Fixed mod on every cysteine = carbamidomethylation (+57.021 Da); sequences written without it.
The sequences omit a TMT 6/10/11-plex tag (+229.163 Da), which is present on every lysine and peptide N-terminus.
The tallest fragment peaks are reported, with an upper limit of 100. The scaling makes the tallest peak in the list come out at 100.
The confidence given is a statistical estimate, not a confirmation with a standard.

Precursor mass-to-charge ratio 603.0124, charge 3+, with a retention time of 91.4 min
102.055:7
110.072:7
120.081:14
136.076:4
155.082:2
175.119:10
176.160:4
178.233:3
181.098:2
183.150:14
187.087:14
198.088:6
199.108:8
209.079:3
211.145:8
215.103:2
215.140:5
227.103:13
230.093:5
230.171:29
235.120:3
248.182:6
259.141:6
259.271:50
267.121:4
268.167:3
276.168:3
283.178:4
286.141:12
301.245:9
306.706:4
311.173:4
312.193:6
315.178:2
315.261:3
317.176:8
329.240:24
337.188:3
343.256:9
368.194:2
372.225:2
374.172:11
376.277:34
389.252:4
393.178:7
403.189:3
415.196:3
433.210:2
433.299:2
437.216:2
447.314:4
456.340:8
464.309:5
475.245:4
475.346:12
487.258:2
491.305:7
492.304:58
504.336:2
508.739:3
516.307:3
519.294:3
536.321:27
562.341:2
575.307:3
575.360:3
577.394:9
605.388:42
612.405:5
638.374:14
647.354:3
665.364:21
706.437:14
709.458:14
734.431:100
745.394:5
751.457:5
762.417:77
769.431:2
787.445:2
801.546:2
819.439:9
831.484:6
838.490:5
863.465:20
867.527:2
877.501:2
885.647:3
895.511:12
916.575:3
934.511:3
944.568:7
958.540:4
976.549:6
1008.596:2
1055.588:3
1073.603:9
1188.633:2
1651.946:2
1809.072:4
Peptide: VYIEPLTPEFLTR
Conf.: secure, 99%
Lower-ranked matches: nothing close
Mass error: +1.3 ppm
Intensity explained: 63%
Bonds covered: 12 of 12
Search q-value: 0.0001
Protein match: Carbamoyl phosphate synthase pyrimidine-specific large chain (pyrAB, P25994)
Protein positions: 64-76
Organism: Bacillus subtilis
Fragment annotation:
102.055 imm. E
120.081 imm. F
136.076 imm. Y
175.119 y1
181.098 internal-TP-H2O
183.150 internal-PL-CO
199.108 internal-TP
211.145 internal-PL
215.140 internal-LT
227.103 internal-EP
230.171 tag ion
259.141 y2-NH3
276.168 y2
301.245 a1
312.193 internal-PLT
329.240 b1
372.225 y3-NH3
374.172 internal-PEF
389.252 y3
464.309 a2
487.258 internal-PEFL
492.304 b2
519.294 y4-NH3
536.321 y4
577.394 a3
605.388 b3
647.354 y5-H2O
665.364 y5
706.437 a4
734.431 b4
745.394 y6-NH3
762.417 y6
831.484 b5
863.465 y7
916.575 a6
944.568 b6
958.540 y8-H2O
976.549 y8
1055.588 y9-H2O
1073.603 y9

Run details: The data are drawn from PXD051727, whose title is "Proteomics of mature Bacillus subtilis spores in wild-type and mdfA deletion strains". Sampled organism(s): Bacillus subtilis PY79. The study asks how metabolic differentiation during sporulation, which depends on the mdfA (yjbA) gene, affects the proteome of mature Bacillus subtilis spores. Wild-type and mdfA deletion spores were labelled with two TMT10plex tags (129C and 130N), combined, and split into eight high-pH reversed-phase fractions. enzyme=trypsin. Instrument = Orbitrap Fusion.